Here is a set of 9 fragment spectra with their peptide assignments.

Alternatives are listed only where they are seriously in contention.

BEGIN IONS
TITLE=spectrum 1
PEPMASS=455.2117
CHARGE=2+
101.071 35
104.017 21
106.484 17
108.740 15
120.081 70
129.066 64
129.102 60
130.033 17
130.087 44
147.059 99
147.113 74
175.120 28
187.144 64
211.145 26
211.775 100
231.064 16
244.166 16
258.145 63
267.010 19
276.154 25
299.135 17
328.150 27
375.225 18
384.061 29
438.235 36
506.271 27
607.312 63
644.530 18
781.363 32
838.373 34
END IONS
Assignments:
- 147.113: y1
- 276.154: y2
- 375.225: y3
- 506.271: y4
- 607.312: y5
- 781.363: y6
- 838.373: y7
- 129.066: b2
- 129.102: y1-H2O
- 130.087: y1-NH3
- 258.145: y2-H2O
- 101.071: a2
Candidates: {"AGC[+71.0371]TMVEK": 0.90}
Protein match: Bifunctional riboflavin kinase/FMN adenylyltransferase (ribC, P54575)

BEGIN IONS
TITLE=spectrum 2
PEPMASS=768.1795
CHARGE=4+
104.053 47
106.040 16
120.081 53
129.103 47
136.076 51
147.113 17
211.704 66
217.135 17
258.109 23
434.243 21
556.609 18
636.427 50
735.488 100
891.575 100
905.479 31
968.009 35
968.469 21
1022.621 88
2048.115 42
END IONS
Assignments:
- 147.113: y1
- 434.243: y3
- 905.479: y8
- 968.009: y17(2+)
- 2048.115: y18
- 636.427: b6
- 735.488: b7
- 891.575: b9
- 1022.621: b10
- 129.103: y1-H2O
- 258.109: internal DAA
- 104.053: immonium M
- 136.076: immonium Y
Candidates: {"IRVPLGVVGMIYEARPNVTVDAATLC[+71.0371]LK": 0.90}
Protein match: Gamma-glutamyl phosphate reductase (proA, P39821)

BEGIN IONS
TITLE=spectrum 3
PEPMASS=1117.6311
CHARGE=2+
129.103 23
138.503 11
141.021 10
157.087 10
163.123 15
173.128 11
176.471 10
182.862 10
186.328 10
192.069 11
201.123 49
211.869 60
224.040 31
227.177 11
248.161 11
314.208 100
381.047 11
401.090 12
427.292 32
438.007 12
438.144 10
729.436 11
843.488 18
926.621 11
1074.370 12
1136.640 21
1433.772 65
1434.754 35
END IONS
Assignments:
- 248.161: y2
- 843.488: y8
- 1136.640: y11
- 1433.772: y14
- 201.123: b2
- 314.208: b3
- 427.292: b4
- 129.103: y1-H2O
- 173.128: a2
- 227.177: internal LI
Candidates: {"TVLILNFPAEGHVNPTLGITK": 0.90}
Modifications: none
Precursor error: +0.3 ppm
Protein match: Uncharacterized UDP-glucosyltransferase YdhE (ydhE, O05496)

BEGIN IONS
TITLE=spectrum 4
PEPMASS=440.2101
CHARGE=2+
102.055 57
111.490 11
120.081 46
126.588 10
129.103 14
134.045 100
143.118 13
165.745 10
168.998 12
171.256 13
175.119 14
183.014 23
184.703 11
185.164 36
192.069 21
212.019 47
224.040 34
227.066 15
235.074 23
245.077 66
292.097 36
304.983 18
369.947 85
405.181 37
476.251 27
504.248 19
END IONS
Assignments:
- 134.045: y1
- 235.074: b2
- 292.097: b3
- 405.181: b4
- 504.248: b5
- 245.077: y2-H2O
- 476.251: a5
- 102.055: immonium E
Candidates: {"SM[Oxidation]GIVIED": 0.99}
Modifications: oxidation on M2
Precursor error: +0.1 ppm
Protein match: Large ribosomal subunit protein uL11 (rplK, Q06796)

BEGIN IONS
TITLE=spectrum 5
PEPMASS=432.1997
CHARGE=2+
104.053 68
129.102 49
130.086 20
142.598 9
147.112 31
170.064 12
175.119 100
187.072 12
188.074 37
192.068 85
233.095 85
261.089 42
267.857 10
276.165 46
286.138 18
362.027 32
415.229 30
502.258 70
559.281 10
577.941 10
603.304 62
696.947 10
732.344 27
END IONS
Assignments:
- 175.119: y1
- 276.165: y2
- 502.258: y4
- 603.304: y5
- 732.344: y6
- 261.089: b2
- 233.095: a2
- 104.053: immonium M
Candidates: {"METPETR": 0.99}
Modifications: none
Precursor error: -0.7 ppm
Protein match: Uncharacterized acyl-CoA thioester hydrolase YkhA (ykhA, P49851)

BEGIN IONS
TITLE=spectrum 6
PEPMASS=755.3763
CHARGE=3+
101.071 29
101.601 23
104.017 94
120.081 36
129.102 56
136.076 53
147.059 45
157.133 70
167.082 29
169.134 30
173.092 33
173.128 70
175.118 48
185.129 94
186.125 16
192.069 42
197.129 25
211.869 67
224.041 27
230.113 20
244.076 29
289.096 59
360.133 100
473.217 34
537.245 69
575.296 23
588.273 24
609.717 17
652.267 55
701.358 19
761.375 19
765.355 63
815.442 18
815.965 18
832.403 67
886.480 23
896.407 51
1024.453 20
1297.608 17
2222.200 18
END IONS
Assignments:
- 175.118: y1
- 537.245: y4
- 652.267: y5
- 765.355: y6
- 1024.453: y8
- 289.096: b2
- 360.133: b3
- 473.217: b4
- 588.273: y5-CH4SO
- 701.358: y6-CH4SO
- 147.059: a1
- 101.071: immonium Q
Candidates: {"C[+71.0371]NALGKPVITATQMLDSM[+15.9949]QR": 0.90}
Protein match: Pyruvate kinase (pyk, P80885)

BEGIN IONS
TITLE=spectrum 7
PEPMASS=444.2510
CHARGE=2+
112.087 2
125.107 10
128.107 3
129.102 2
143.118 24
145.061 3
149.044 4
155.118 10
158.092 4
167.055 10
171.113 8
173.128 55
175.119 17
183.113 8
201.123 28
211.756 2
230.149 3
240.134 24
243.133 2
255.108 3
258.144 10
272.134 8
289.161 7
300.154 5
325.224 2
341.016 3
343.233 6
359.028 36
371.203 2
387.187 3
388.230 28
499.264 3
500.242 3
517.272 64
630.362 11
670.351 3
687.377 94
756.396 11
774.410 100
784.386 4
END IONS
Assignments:
- 175.119: y1
- 289.161: y2
- 388.230: y3
- 517.272: y4
- 630.362: y5
- 687.377: y6
- 774.410: y7
- 201.123: b2
- 258.144: b3
- 158.092: y1-NH3
- 272.134: y2-NH3
- 371.203: y3-NH3
- 499.264: y4-H2O
- 500.242: y4-NH3
- 670.351: y6-NH3
- 756.396: y7-H2O
- 183.113: b2-H2O
- 240.134: b3-H2O
- 173.128: a2
- 230.149: a3
- 143.118: internal GI-CO
- 145.061: internal SG
- 171.113: internal GI
- 243.133: internal IE
- 300.154: internal GIE
- 387.187: internal SGIE
- 112.087: immonium R-NH3
Candidates: {"LSGIEVNR": 0.99}
Modifications: none
Precursor error: +0.2 ppm
Protein match: Large ribosomal subunit protein bL20 (rplT, P55873)

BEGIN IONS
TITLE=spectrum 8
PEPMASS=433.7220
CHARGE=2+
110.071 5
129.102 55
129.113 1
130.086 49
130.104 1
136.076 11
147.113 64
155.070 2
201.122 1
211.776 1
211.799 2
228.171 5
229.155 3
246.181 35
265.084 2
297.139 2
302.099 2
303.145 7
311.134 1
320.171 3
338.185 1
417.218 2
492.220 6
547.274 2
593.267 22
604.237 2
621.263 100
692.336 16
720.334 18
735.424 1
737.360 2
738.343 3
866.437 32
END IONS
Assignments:
- 147.113: y1
- 246.181: y2
- 547.274: y5
- 320.171: b2
- 492.220: b4
- 621.263: b5
- 311.134: b5(2+)
- 720.334: b6
- 129.102: y1-H2O
- 130.086: y1-NH3
- 228.171: y2-H2O
- 229.155: y2-NH3
- 303.145: b2-NH3
- 604.237: b5-NH3
- 593.267: a5
- 692.336: a6
- 866.437: precursor
- 302.099: internal DGE
- 129.113: immonium R
- 136.076: immonium Y
- 130.104: y1-H2O M+1
Candidates: {"YRDGEVK": 0.95}
Modifications: none
Precursor error: +0.1 ppm
Protein match: Uncharacterized protein YyaL (yyaL, P37512)

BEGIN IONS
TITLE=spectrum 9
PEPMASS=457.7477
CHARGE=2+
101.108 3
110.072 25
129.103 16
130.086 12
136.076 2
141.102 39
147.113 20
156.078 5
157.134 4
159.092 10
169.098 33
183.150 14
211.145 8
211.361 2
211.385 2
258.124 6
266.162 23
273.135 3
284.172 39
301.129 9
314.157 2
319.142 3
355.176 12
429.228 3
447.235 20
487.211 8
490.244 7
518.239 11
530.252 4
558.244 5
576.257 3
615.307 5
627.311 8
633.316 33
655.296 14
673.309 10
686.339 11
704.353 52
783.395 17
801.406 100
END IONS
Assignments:
- 147.113: y1
- 284.172: y2
- 447.235: y3
- 633.316: y4
- 704.353: y5
- 801.406: y6
- 211.145: b2
- 129.103: y1-H2O
- 130.086: y1-NH3
- 266.162: y2-H2O
- 429.228: y3-H2O
- 615.307: y4-H2O
- 183.150: a2
- 141.102: internal PA-CO
- 169.098: internal PA
- 258.124: internal AW
- 273.135: internal YH-CO
- 301.129: internal YH
- 355.176: internal PAW
- 487.211: internal WYH
- 518.239: internal PAWY
- 558.244: internal AWYH
- 655.296: internal PAWYH
- 101.108: immonium K
- 110.072: immonium H
- 136.076: immonium Y
- 159.092: immonium W
Candidates: {"IPAWYHK": 0.99}
Modifications: none
Precursor error: -0.2 ppm
Protein match: Valine--tRNA ligase (valS, Q05873)

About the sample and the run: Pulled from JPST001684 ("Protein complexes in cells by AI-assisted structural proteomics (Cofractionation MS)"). The sample was sourced from Bacillus subtilis subsp. subtilis str. 168. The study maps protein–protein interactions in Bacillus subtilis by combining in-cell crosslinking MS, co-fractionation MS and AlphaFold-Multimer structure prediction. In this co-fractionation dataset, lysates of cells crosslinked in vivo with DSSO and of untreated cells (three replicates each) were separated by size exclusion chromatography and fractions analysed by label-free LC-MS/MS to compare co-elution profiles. The peptides come from proteins digested with trypsin. Note that the instrument was Q Exactive.